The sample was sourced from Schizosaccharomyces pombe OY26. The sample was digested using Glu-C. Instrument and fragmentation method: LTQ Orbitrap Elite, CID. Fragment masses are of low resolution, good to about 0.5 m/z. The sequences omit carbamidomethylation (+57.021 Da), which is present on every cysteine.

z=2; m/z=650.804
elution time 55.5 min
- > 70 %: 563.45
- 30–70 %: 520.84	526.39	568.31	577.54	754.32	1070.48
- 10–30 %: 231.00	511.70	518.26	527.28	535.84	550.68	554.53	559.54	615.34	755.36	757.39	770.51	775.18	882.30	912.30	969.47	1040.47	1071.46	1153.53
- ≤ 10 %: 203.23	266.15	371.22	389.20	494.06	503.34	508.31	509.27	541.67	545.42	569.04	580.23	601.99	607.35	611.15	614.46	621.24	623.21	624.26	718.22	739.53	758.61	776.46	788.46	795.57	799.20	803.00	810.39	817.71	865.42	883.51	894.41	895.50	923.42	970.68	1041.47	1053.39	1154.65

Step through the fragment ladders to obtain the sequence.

The precursor appears at m/z 650.804 with charge 2+; its neutral mass is 1299.593 Da.

Start at 19.018 (water plus a proton) and follow the y series from the C-terminus:
y 389.20: +370.18 = residues left unassigned
y 526.39: +137.19 = H
y 754.32: +227.93 = a gap consistent with D + L/I, or E + V, or M + P, or N + N
y 882.30: +127.98 = K/Q
y 969.47: +87.17 = S
y 1070.48: +101.01 = T
Final y -> MH+: 230.12 = a gap consistent with D + D, or E + T, or M + V

The b-ion series, read from the N-terminus, with a start of 1.007 (one proton):
b2 231.00: +229.99 = a gap consistent with D + D, or E + T, or M + V
b 775.18: +544.18 = residues left unassigned
b 912.30: +137.12 = H
b 1040.47: +128.17 = K/Q
b 1153.53: +113.06 = L/I
MH+ less water exceeds the last b ion by 129.06, corresponding to E

Combined: <gap 229.99>TS(K/Q)<gap 227.93>H(K/Q)LE. These steps give only the mass of each gap. Leu and Ile weigh the same, so both are written L.

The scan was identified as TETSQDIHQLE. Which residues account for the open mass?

- TE: calculated 230.090, observed 229.99
- DI: calculated 228.111, observed 227.93
The peptide's calculated mass is 1299.594 Da.

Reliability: near certain
Peak assignments: y3 389.20, y4 526.39, y6 754.32, y7 882.30, y8 969.47, y9 1070.48, y9²⁺ 535.84, b2 231.00, b7 775.18, b8 912.30, b9 1040.47, b9²⁺ 520.84, b10 1153.53, b10²⁺ 577.54, y3-H2O 371.22, y4-H2O 508.31, y4-NH3 509.27, y5-H2O 621.24, y7-NH3 865.42, y9-NH3 1053.39, b7-H2O 757.39, b8-H2O 894.41, a2 203.23, y4 13C 527.28, y6 13C 755.36, b9 13C 1041.47, y9 13C 1071.46, b10 13C 1154.65